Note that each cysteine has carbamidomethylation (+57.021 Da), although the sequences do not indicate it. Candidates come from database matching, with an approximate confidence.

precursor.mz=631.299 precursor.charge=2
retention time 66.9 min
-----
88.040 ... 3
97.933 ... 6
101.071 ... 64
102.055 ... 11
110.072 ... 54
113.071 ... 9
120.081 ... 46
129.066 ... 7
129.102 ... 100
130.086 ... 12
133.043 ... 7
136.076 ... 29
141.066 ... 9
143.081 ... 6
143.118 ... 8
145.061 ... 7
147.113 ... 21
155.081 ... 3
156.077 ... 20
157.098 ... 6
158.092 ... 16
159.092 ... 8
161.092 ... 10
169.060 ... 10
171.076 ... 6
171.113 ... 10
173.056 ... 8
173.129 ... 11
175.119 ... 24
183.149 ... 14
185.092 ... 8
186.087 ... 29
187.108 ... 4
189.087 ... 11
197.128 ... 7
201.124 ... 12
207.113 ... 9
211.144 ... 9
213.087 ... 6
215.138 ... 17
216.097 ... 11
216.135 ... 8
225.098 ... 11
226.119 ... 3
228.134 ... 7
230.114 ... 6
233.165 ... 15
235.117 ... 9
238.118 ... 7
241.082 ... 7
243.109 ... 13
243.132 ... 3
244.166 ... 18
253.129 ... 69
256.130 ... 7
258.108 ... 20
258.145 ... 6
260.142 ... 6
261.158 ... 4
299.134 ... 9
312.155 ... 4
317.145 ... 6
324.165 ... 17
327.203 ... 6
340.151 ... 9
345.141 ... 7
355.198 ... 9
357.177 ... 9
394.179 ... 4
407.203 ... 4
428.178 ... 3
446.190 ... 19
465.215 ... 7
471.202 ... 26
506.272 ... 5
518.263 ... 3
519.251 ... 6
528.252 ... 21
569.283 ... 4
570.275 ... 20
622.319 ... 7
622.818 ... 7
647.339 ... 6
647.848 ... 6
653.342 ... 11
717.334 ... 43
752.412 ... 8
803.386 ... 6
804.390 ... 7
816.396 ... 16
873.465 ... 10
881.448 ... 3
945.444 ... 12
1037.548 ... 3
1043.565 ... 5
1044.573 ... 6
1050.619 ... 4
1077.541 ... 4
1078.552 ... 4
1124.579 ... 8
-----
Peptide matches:
* TSQEVFVM(+15.99)APH - high
Calculated mass: 1260.5809 Da
Matched intensity: 44%
Backbone bonds with an ion: 9 of 10
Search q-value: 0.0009
From protein: Vitellogenin (NEMVEDRAFT_v1g205229, A7S177)
Protein positions: 1014-1024
Taxon: Nematostella vectensis
Measured neutral mass: 1260.583 Da
Termini: one end was not made by the enzyme
Interpreted peaks: 101.07 [imm(Q)] | 102.06 [imm(E)] | 110.07 [imm(H)] | 120.08 [imm(F)] | 156.08 [y1] | 161.09 [a2] | 171.08 [b2-H2O] | 189.09 [b2] | 235.12 [y2-H2O] | 253.13 [y2] | 299.13 [b3-H2O] | 317.15 [b3] | 324.17 [y3] | 345.14 [int SQE] | 357.18 [int QEV] | 394.18 [int FVM(+15.99)] | 407.20 [y4-CH4SO] | 428.18 [b4-H2O] | 446.19 [b4] | 465.22 [int FVM(+15.99)A] | 471.20 [y4] | 506.27 [y5-CH4SO] | 528.25 [y9-H2O^2] | 570.28 [y5] | 653.34 [y6-CH4SO] | 717.33 [y6] | 752.41 [y7-CH4SO] | 816.40 [y7] | 881.45 [y8-CH4SO] | 945.44 [y8]

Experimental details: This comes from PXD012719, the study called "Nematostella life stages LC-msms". Derived from Nematostella vectensis. Proteolysis was carried out with trypsin. Recorded with HCD fragmentation (instrument: Q Exactive).